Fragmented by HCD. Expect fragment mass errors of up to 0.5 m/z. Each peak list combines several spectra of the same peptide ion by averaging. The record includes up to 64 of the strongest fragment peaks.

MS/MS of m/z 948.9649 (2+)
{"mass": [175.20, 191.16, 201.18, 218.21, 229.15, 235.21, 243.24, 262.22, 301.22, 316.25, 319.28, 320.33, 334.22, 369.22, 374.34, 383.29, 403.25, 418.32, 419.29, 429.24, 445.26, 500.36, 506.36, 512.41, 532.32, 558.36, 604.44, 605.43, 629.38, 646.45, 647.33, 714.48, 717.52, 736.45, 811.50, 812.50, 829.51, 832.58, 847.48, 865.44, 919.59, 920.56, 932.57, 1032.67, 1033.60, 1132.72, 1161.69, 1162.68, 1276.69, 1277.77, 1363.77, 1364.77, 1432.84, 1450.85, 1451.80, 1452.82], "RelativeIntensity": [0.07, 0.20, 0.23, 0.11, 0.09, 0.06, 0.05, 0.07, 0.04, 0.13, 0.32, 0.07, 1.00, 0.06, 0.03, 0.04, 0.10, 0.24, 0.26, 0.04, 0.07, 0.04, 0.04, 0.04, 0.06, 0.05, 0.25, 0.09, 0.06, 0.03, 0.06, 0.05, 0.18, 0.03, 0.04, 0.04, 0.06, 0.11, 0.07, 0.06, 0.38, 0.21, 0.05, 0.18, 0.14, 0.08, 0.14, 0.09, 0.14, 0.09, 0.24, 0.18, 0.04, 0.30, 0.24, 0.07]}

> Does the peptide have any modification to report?
No, nothing to report.

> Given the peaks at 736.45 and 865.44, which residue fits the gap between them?
Subtraction gives 128.99, which matches the residue mass of glutamate (E) (129.04).

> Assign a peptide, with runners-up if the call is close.
1. FADLSSDEISDLWVTAK | 0.99

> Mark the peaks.
a2 at 191.16 | b2-H2O or y2-NH3 at 201.18 | y2 at 218.21 | y3-H2O at 301.22 | b3-H2O at 316.25 | y3 at 319.28 | b3 at 334.22 | y4 at 418.32 | a4 at 419.29 | b4-H2O at 429.24 | a5 at 506.36 | y5 at 604.44 | y5 iso1 at 605.43 | y6 at 717.52 | b7 at 736.45 | y7 at 832.58 | b8-H2O at 847.48 | b8 at 865.44 | y8 at 919.59 | y8 iso1 at 920.56 | y9 at 1032.67 | y9 iso1 at 1033.60 | y10 at 1161.69 | y10 iso1 at 1162.68 | y11 at 1276.69 | y11 iso1 at 1277.77 | y12 at 1363.77 | y12 iso1 at 1364.77 | y13-H2O at 1432.84 | y13 at 1450.85 | y13 iso1 at 1451.80

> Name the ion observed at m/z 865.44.
m/z: 865.44 | Ion: b8 | Description: the first 8 residues (FADLSSDE), charge 1+

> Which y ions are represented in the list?
y2, y3, y4, y5, y6, y7, y8, y9, y10, y11, y12 and y13.

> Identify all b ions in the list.
b3, b7 and b8.